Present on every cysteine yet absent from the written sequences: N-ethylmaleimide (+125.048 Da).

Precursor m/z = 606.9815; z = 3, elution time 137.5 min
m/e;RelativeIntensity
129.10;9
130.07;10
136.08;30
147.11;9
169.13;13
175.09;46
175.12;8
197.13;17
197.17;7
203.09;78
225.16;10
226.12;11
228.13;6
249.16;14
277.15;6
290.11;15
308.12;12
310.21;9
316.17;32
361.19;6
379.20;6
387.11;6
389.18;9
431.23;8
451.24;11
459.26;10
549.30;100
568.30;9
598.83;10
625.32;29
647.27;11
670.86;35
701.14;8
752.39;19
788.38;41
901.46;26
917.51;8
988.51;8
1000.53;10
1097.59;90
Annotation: 175.12 y1 +R | 431.23 y4 +GAQ | 568.30 y5 +H | 625.32 y6 +G | 788.38 y7 +Y | 901.46 y8 +I | 451.24 y8++ | 1000.53 y9 +V | 1097.59 y10 +P | 549.30 y10++ | 598.83 y11++ +V | 670.86 y13++ +GS | 752.39 y14++ +Y | 203.09 b2 +MA | 316.17 b3 +L | 175.09 a2 | 169.13 VP-CO internal | 197.13 VP internal | 249.16 LY-CO internal | 277.15 LY internal | 290.11 YGS-H2O internal | 308.12 YGS internal | 310.21 PVI internal | 136.08 Y immonium
Interpretation: MALYGSVPVIYGHGAQR (prob. 0.99)
Calculated monoisotopic mass: 1817.9247 Da | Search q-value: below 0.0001 | Source protein: Glucosidase II subunit alpha (GCS2alpha, Q7KMM4) | Location: 273-289 | Precursor neutral mass: 1817.923 Da | Order not fixed by the main ion series: M1-A2, G5-S6, G14-Q16

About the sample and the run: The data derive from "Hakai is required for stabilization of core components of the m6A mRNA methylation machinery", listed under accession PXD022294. The sample was taken from Drosophila melanogaster. The protease used was trypsin. The peptide ions were fragmented by HCD; the mass spectrometer was Q Exactive Plus.